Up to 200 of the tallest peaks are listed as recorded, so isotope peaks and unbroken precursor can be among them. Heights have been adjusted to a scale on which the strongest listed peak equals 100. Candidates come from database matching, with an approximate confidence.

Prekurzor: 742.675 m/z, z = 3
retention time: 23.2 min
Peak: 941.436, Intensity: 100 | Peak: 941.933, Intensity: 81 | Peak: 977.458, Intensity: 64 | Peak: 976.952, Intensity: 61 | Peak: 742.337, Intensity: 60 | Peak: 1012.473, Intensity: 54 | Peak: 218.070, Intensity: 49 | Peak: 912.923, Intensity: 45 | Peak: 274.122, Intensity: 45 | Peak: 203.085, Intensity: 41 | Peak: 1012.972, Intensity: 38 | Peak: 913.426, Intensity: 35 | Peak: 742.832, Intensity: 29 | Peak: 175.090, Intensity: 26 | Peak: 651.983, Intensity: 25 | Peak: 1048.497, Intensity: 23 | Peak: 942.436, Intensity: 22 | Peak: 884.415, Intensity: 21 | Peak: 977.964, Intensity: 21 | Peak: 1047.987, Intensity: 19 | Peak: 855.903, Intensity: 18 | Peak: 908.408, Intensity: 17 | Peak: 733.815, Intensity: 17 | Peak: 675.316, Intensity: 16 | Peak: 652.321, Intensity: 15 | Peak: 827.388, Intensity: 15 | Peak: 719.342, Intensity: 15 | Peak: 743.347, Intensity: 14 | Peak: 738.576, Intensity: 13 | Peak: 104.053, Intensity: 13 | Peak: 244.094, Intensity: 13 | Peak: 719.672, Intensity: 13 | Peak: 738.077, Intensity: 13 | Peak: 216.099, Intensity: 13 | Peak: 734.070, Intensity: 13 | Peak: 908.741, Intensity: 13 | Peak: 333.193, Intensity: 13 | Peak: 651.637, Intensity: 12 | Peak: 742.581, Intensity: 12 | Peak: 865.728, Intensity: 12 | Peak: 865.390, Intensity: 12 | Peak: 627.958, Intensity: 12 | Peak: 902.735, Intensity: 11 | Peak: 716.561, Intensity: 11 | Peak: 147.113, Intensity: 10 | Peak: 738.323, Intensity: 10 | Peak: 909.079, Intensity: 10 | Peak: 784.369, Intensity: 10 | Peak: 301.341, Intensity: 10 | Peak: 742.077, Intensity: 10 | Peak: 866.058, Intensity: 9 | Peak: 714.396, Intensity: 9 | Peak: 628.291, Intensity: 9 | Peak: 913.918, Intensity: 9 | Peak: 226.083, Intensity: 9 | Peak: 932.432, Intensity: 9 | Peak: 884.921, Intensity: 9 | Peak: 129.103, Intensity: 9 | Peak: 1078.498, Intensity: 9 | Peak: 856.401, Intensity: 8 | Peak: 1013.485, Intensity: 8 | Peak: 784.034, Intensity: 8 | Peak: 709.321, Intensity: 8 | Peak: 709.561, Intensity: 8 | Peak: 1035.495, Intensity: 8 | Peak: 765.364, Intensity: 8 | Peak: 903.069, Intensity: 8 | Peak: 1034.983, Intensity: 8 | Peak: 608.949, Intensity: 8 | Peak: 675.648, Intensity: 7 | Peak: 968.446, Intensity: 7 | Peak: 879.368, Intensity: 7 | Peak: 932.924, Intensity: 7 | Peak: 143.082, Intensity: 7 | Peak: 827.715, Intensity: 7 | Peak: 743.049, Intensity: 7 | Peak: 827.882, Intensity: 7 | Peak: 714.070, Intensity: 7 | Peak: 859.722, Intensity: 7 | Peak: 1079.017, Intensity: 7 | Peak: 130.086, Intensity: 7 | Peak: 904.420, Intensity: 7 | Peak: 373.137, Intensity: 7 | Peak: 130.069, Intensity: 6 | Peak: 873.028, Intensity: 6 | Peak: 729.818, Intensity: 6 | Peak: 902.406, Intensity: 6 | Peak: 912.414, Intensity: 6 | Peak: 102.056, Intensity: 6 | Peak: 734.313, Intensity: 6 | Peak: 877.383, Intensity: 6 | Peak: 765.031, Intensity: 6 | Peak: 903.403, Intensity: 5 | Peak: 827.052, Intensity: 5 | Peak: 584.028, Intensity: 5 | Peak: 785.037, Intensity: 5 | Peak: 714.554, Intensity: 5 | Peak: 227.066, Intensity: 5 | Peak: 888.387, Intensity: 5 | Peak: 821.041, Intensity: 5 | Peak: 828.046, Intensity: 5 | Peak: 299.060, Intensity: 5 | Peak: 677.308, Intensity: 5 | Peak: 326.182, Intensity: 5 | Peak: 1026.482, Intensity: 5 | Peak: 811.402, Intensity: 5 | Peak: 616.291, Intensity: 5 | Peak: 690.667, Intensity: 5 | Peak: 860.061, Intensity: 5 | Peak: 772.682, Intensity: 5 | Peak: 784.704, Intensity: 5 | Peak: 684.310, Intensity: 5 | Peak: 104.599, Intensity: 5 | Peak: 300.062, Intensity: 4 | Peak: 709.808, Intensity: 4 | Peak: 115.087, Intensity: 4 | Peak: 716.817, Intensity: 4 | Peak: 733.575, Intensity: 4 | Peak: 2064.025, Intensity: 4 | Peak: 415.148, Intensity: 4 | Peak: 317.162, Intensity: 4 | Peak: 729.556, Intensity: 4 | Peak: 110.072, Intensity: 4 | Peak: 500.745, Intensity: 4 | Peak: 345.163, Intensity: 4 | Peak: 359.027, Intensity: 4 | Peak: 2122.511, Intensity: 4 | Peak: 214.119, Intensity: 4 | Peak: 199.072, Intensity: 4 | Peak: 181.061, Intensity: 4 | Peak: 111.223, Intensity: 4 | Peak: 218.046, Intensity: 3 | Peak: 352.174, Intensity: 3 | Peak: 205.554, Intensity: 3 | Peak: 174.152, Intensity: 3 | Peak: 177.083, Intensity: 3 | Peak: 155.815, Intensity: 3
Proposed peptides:
#1 MAAAGGGGGGGRYYGGGN[+0.9840]EGGRAPK | 0.70
#2 other | 0.30
Assigned peaks: 102.06 = immonium E; 104.05 = immonium M; 115.09 = internal AA-CO; 129.10 = y1-H2O; 130.09 = y1-NH3; 143.08 = internal AA; 147.11 = y1; 175.09 = a2; 203.09 = b2; 214.12 = internal AAA; 226.08 = internal EGG-H2O; 244.09 = internal EGG; 274.12 = b3; 317.16 = a4; 345.16 = b4; 500.75 = y11++; 651.64 = y22+++; 675.32 = y23+++; 675.65 = y23+++ isotope; 714.40 = y7; 811.40 = y8-H2O; 827.39 = y17++; 855.90 = y18++; 856.40 = y18++ isotope; 884.42 = y19++; 884.92 = y19++ isotope; 904.42 = y20-NH3++; 912.92 = y20++; 913.43 = y20++ isotope; 932.43 = y21-H2O++; 941.44 = y21++; 941.93 = y21++ isotope; 942.44 = y21++ 2nd isotope; 968.45 = y22-NH3++; 976.95 = y22++; 977.46 = y22++ isotope; 977.96 = y22++ 2nd isotope; 1012.47 = y23++; 1012.97 = y23++ isotope; 1047.99 = y24++; 1048.50 = y24++ isotope

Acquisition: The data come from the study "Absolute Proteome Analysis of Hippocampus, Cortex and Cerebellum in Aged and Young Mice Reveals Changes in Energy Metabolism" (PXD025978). The sample is from Mus musculus. Recorded for this sample: strain: C57BL/10J; extract: SDS lysate, MED FASP LysC and trypsin digest. The enzyme used for digestion was trypsin. Instrument: Q Exactive HF; fragmentation: HCD.